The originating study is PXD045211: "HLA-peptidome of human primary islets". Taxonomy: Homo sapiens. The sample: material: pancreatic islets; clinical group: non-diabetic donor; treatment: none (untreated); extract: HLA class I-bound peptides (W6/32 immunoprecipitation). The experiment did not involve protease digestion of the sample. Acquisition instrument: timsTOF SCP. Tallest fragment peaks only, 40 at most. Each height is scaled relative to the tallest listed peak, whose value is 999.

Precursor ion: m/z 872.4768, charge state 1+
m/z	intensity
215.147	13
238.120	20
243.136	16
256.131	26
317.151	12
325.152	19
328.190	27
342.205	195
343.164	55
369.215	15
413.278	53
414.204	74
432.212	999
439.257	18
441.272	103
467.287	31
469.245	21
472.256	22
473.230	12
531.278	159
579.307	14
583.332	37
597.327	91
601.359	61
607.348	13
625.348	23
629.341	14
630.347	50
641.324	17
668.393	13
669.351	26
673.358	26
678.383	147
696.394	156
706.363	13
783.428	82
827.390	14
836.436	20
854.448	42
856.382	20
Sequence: IEVVPSASA
Certainty: 99%
Could also be: none
Modifications: none; Molecular formula: C38H65N9O14; Monoisotopic mass: 871.4651 Da; Backbone bonds with an ion: 5 of 8; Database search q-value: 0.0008; Species: Homo sapiens; Order not fixed by the main ion series: I1-E2, P5-A7
Labelled peaks: 238.120 is internal-PSA-H2O, 243.136 is b2, 256.131 is internal-PSA, 317.151 is y4-H2O, 328.190 is internal-EVV, 342.205 is b3, 343.164 is internal-PSAS, 413.278 is a4, 414.204 is y5-H2O, 432.212 is y5, 441.272 is b4, 531.278 is y6, 607.348 is b6-H2O, 630.347 is y7, 668.393 is a7, 678.383 is b7-H2O, 696.394 is b7, 783.428 is b8